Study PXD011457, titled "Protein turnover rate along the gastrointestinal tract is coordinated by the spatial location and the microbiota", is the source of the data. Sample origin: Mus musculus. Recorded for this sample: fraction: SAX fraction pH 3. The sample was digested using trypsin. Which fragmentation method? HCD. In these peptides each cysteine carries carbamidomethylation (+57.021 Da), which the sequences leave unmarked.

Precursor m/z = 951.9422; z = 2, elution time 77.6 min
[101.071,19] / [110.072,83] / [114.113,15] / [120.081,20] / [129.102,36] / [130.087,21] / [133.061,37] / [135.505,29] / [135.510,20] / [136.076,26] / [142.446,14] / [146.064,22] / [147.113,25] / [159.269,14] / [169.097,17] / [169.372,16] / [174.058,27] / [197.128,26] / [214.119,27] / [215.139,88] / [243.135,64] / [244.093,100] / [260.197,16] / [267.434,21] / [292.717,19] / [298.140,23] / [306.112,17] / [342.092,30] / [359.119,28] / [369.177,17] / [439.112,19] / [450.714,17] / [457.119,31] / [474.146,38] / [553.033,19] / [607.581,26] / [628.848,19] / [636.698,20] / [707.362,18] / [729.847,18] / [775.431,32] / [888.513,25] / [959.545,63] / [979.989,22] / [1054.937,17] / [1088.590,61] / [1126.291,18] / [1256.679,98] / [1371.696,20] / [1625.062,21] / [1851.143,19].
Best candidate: [Acetyl]-MDQDDPAEALTELREK
Assignment confidence: 99%
Calculated monoisotopic mass: 1901.8677 Da; Mass error: +1.1 ppm; Source protein: Adenine nucleotide translocase lysine N-methyltransferase (Antkmt, Q501J2); Protein positions: 1-16; Protein's organism: Mus musculus; Stretches of unproven order: D2-D4, P6-A7, T11-E15
Labelled peaks:
mz,ion
101.07,imm. Q
129.10,y1-H2O
130.09,y1-NH3
146.06,a1
147.11,y1
174.06,b1
298.14,int. PAE
359.12,int. DQD
369.18,int. PAEA
474.15,int. DQDD
628.85,y11++
775.43,y6
888.51,y7
959.55,y8
1088.59,y9
1256.68,y11
1371.70,y12